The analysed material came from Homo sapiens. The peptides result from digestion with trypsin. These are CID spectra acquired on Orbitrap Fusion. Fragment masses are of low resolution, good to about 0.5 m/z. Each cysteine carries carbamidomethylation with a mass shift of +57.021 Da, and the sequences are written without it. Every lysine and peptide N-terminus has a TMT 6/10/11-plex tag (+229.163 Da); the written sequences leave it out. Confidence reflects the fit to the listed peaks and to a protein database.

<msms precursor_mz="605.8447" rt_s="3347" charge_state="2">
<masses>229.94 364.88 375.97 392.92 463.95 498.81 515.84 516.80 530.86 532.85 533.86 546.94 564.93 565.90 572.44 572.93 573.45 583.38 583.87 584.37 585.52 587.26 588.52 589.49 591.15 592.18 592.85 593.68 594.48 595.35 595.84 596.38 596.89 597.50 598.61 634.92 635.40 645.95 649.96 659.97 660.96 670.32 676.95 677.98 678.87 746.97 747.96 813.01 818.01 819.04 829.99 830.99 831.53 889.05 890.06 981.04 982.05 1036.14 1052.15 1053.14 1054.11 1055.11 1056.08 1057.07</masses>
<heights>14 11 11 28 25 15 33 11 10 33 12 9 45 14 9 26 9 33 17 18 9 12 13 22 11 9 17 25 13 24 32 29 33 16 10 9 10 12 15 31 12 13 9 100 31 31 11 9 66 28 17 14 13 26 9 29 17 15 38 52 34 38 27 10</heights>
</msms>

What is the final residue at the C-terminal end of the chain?
Arginine, i.e. R.

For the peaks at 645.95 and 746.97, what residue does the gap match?
It works out to 101.02, which fits threonine (T) (residue mass 101.05).

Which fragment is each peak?
532.85 y4
645.95 y5
746.97 y6
818.01 y7
392.92 b1
463.95 b2
564.93 b3
677.98 b4
889.05 b6
1036.14 b7
546.94 b3-18
659.97 b4-18
364.88 a1
596.89 prec-18^2
533.86 y4 isotope
565.90 b3 isotope
660.96 b4-18 isotope
678.87 b4 isotope
747.96 y6 isotope
819.04 y7 isotope
890.06 b6 isotope

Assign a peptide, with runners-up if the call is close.
YATIPNFR
Confidence: good

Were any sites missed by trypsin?
Count: 0.

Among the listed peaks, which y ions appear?
y4, y5, y6 and y7.

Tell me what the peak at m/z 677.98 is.
That peak, m/z 677.98, is b4: the first 4 residues (YATI), charge 1+.

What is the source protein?
Carboxypeptidase A6 (CPA6, Q8N4T0), residues 338 to 345.